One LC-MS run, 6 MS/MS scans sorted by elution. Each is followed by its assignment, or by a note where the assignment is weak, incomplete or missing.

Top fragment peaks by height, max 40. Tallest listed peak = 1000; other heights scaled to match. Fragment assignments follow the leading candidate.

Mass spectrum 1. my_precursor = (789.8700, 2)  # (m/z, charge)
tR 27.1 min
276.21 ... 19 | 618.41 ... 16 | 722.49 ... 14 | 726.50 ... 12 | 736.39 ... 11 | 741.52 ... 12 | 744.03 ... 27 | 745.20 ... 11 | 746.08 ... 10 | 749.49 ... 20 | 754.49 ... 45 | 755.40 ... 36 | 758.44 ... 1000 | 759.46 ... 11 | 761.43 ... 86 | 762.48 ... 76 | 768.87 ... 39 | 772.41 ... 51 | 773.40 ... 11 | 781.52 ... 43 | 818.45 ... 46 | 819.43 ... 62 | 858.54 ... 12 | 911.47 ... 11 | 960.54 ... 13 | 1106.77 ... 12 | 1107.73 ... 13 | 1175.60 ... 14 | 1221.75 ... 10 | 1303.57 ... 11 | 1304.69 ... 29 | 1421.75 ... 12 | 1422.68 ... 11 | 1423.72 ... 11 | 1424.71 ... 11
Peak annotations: no assignments
Candidate: unidentified

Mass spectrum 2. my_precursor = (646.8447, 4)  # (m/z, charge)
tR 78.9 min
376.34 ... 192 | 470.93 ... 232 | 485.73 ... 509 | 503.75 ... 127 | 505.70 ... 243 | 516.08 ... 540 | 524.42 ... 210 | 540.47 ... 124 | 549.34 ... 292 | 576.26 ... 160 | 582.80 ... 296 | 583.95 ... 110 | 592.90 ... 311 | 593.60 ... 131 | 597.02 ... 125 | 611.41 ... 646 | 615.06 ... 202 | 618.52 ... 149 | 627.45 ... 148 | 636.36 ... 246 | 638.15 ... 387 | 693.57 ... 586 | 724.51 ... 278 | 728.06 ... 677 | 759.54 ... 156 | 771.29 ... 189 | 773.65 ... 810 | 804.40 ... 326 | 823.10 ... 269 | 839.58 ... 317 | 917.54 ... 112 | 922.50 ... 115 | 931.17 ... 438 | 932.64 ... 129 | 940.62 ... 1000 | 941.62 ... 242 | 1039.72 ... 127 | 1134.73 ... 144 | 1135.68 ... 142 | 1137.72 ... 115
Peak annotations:
m/z 524.42: y4
m/z 611.41: y5 +S
m/z 724.51: y6 +I
m/z 839.58: y7 +D
m/z 940.62: y8 +T
m/z 1039.72: y9 +V
m/z 592.90: b8^2
m/z 636.36: b9^2 +S
m/z 693.57: b10^2 +N
m/z 773.65: b11^2 +C[Carbamidomethyl]
m/z 823.10: b12^2 +V
m/z 931.17: b14^2 +TD
m/z 771.29: b18^3
m/z 804.40: b19^3 +V
m/z 549.34: b7^2 or y15^3
m/z 941.62: y8 13C
Candidate: [TMT6plex]-K[TMT6plex]PT[Dehydrated]DGASSSNC[Carbamidomethyl]VTDISHLVR
Certainty: 35%
Alternatives: [TMT6plex]-K[TMT6plex]PTD[Dehydrated]GASSSNC[Carbamidomethyl]VTDISHLVR [35%]; [TMT6plex]-K[TMT6plex]PTDGAS[Dehydrated]SSNC[Carbamidomethyl]VTDISHLVR [10%]
The site of the modification is ambiguous.
Organism: Homo sapiens

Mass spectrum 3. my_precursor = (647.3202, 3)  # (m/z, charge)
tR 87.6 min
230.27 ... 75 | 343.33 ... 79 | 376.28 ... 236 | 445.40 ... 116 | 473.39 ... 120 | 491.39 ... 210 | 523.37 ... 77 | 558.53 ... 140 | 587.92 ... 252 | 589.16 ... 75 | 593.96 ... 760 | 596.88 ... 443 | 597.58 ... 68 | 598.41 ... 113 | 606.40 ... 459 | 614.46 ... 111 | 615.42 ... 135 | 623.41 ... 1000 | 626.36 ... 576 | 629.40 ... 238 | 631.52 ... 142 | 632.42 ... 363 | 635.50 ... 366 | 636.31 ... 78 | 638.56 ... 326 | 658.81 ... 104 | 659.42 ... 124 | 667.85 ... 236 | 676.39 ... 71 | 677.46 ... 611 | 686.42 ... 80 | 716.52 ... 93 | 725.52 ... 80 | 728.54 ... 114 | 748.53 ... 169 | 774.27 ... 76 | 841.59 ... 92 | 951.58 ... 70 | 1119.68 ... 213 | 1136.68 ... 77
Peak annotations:
m/z 376.28: y1 +K[TMT6plex]
m/z 491.39: y2 +D
m/z 606.40: y3 +D
m/z 677.46: y4 +A
m/z 748.53: y5 +A
m/z 343.33: b1 +[TMT6plex]-L
m/z 676.39: b4 +GEM[Oxidation]
m/z 596.88: b8^2
m/z 632.42: b9^2 +A
m/z 667.85: b10^2 +A
m/z 725.52: b11^2 +D
m/z 587.92: b8-H2O^2
m/z 623.41: b9-H2O^2
m/z 658.81: b10-H2O^2
m/z 716.52: b11-H2O^2
m/z 473.39: y2-H2O or y7-H2O^2
Candidate: [TMT6plex]-LGEM[Oxidation]WN[Deamidated]NTAADDK[TMT6plex]
Certainty: 55%
Alternatives: [TMT6plex]-LGEM[Oxidation]WNN[Deamidated]TAADDK[TMT6plex] [40%]
The site of the modification is ambiguous.

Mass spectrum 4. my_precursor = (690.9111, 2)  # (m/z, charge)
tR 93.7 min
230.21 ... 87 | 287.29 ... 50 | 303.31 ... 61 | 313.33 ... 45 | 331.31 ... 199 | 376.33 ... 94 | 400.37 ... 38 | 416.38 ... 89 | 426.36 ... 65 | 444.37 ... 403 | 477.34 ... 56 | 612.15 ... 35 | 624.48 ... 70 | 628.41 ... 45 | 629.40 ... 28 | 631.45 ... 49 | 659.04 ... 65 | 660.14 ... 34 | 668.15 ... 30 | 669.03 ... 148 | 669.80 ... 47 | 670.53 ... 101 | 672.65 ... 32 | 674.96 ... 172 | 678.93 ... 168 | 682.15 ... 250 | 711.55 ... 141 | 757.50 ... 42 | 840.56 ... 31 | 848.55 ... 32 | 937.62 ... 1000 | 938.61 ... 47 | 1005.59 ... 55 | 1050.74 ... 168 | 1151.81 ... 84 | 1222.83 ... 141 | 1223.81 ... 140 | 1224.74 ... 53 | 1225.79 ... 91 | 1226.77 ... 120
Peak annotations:
m/z 376.33: y1 +K[TMT6plex]
m/z 477.34: y2 +T
m/z 624.48: y3 +F
m/z 711.55: y4 +S
m/z 840.56: y5 +E
m/z 937.62: y6 +P
m/z 1050.74: y7 +L
m/z 331.31: b1 +[TMT6plex]-T
m/z 444.37: b2 +L
m/z 670.53: b4 +PE
m/z 757.50: b5 +S
m/z 1005.59: b7 +FT
m/z 426.36: b2-H2O
m/z 303.31: a1
m/z 416.38: a2
m/z 682.15: parent-H2O^2
m/z 938.61: y6 13C
Candidate: [TMT6plex]-TLPESFTK[TMT6plex]
Certainty: 99%
Alternatives: none in contention
Precursor error: +0.7 ppm; Bonds covered: 7 of 7; Organism: Homo sapiens; Termini: one end was not made by the enzyme

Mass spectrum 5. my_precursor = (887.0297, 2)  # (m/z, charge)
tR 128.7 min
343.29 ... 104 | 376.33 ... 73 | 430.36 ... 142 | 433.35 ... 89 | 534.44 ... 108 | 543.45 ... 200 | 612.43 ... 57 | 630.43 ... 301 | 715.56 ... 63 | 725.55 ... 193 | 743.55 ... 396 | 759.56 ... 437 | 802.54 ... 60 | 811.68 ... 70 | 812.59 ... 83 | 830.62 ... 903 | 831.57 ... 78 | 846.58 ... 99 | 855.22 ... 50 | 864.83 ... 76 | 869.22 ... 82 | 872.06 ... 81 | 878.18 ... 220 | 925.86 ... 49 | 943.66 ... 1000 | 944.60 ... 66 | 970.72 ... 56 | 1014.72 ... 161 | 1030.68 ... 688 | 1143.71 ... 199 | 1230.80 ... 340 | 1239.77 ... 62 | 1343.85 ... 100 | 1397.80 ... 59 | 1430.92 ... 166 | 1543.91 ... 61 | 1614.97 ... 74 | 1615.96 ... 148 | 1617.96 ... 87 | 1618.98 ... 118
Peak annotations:
m/z 376.33: y1 +K[TMT6plex]
m/z 433.35: y2 +G
m/z 534.44: y3 +T
m/z 759.56: y5 +PQ
m/z 846.58: y6 +S
m/z 943.66: y7 +P
m/z 1030.68: y8 +S
m/z 1143.71: y9 +L
m/z 1230.80: y10 +S
m/z 1343.85: y11 +L
m/z 1430.92: y12 +S
m/z 343.29: b1 +[TMT6plex]-L
m/z 430.36: b2 +S
m/z 543.45: b3 +L
m/z 630.43: b4 +S
m/z 743.55: b5 +L
m/z 830.62: b6 +S
m/z 1014.72: b8 +PS
m/z 1239.77: b10 +PQ
m/z 1397.80: b12 +TG
m/z 612.43: b4-H2O
m/z 725.55: b5-H2O
m/z 812.59: b6-H2O
m/z 715.56: a5
m/z 802.54: a6
m/z 878.18: parent-H2O^2
m/z 831.57: b6 13C
m/z 944.60: y7 13C
Candidate: [TMT6plex]-LSLSLSPSPQTGK[TMT6plex]
Certainty: 99%
Alternatives: none in contention
Precursor error: -0.1 ppm; Bonds covered: 11 of 12; Organism: Homo sapiens

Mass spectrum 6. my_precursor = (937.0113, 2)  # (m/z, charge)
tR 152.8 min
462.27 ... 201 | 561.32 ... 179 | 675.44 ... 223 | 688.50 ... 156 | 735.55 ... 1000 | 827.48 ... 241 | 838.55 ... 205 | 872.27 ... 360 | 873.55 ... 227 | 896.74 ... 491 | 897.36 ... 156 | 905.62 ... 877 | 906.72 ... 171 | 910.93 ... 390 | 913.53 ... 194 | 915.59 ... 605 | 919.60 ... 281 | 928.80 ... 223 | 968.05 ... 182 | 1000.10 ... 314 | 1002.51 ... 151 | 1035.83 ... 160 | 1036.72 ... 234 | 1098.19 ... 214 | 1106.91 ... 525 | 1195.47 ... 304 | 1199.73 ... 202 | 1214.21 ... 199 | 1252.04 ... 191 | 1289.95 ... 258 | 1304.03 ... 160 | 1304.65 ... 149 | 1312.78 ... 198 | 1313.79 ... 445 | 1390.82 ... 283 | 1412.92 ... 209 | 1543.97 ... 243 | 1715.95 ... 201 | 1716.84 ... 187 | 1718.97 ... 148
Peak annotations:
m/z 872.27: y8
m/z 1035.83: y9 +Y
m/z 1312.78: y11 +NY
m/z 462.27: b2 +[TMT6plex]-TM
m/z 561.32: b3 +V
m/z 675.44: b4 +N
m/z 838.55: b5 +Y
Candidate: [TMT6plex]-TMVNYYTSVTPVLR
Certainty: 50%
Alternatives: none in contention

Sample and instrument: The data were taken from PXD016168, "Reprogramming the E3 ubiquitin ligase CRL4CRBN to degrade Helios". Organism of origin: Homo sapiens. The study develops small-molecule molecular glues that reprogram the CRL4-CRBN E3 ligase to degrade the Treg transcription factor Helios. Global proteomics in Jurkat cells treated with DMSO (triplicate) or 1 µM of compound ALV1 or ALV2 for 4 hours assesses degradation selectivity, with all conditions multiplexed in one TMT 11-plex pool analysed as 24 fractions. Conditions of this sample: run type: fraction series; strain: Jurkat; material: cells; health: T-cell acute lymphoblastic leukemia cell line; time: 4 hours; tmt channels: vehicle (DMSO) x3, ALV1 1 µM, ALV2 1 µM; fraction: 19. Digestion was done with trypsin. Fragmentation was carried out by CID, with Orbitrap Fusion Lumos as the instrument. Fragment m/z values are accurate only to about 0.5.